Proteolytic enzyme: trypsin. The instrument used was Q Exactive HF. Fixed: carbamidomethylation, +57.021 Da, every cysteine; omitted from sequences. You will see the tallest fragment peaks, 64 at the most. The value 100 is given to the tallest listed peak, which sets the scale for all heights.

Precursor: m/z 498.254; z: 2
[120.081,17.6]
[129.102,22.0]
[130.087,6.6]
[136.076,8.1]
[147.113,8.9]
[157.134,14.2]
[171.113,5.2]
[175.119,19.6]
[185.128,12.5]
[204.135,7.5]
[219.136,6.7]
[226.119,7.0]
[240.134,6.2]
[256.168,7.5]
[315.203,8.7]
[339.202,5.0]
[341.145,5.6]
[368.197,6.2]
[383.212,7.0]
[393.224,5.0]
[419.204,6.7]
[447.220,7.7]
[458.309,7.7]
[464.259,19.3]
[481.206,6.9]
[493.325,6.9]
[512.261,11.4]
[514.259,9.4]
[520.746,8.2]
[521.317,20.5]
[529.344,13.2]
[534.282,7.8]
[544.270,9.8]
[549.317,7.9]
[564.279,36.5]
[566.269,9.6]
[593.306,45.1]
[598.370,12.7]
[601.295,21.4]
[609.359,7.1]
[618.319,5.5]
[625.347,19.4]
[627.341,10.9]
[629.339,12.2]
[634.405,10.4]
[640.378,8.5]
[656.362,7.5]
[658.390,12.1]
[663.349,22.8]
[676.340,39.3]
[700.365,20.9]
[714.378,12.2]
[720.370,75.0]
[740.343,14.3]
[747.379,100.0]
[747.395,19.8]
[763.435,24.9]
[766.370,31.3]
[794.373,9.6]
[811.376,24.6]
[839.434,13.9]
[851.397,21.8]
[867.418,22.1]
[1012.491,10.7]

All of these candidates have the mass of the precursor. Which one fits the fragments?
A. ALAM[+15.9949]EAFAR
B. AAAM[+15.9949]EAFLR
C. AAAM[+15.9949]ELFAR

Choose A, ALAM[+15.9949]EAFAR.

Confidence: 99%
Fragment ions: 175.119: y1, 393.224: y3, 464.259: y4, 593.306: y5, 740.343: y6, 811.376: y7, 185.128: b2, 256.168: b3, 676.340: y6-CH4SO, 747.379: y7-CH4SO, 339.202: b4-CH4SO, 157.134: a2, 120.081: F immonium